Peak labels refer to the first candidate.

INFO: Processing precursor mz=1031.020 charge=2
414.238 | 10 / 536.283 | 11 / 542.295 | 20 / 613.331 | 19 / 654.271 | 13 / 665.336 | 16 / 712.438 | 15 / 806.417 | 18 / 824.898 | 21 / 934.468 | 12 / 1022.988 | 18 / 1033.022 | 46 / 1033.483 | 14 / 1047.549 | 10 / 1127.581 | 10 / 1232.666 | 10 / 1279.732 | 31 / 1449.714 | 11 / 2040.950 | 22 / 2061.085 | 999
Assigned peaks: 536.283 [y4] | 806.417 [y7] | 934.468 [y8] | 1047.549 [y9] | 414.238 [b4] | 542.295 [b5] | 613.331 [b6] | 1127.581 [b11]
Shortlist:
  (+57.02)-GSLVQASEANLQAAQDFVR | 0.35
Precursor neutral mass: 2060.025 Da

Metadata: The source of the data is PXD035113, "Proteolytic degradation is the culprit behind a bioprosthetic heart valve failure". The sample analysed here came from Homo sapiens. For digestion, trypsin was used. Source instrument: maXis.